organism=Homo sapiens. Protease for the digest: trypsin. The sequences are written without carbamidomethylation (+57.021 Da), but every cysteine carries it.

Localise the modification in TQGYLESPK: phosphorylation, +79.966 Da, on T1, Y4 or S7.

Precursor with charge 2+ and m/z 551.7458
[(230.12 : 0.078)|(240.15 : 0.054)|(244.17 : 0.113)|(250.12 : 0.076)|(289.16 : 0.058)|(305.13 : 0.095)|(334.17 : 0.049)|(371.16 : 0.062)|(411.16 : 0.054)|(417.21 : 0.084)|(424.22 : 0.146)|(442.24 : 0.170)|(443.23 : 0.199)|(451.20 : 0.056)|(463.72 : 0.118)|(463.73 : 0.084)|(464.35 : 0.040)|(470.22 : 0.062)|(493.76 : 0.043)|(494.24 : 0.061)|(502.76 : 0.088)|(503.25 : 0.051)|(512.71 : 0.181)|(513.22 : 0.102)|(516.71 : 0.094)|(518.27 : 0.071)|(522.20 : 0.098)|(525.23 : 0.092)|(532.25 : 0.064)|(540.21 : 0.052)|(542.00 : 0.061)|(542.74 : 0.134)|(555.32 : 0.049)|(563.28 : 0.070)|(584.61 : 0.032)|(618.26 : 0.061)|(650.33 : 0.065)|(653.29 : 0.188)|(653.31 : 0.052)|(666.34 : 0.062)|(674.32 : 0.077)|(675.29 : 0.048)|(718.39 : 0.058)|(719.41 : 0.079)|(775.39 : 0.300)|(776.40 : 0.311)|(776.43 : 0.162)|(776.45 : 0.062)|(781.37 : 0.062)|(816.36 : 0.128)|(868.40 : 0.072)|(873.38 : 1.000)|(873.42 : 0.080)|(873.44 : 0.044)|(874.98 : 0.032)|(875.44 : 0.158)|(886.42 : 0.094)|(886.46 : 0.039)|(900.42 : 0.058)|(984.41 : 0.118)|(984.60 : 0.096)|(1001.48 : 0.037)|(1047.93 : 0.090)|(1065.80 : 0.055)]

The modified residue is S7: TQGYLES[+79.9663]PK. S7 accounts for y3 at 411.16, b5 at 563.28 and y5 at 653.29, which Y4 cannot do. Putting the modification on S7 matches y5 at 653.29, y6 at 816.36 and y7 at 873.38; putting it on T1 does not.

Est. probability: 99%
Peak annotations:
230.12  b2
244.17  y2
334.17  internal GYL
411.16  y3
442.24  y4-H3PO4
502.76  parent-H3PO4++
522.20  y4-H2O
540.21  y4
542.74  parent-H2O++
555.32  y5-H3PO4
563.28  b5
653.29  y5
674.32  b6-H2O
675.29  b6-NH3
718.39  y6-H3PO4
775.39  y7-H3PO4
816.36  y6
873.38  y7
984.41  y8-NH3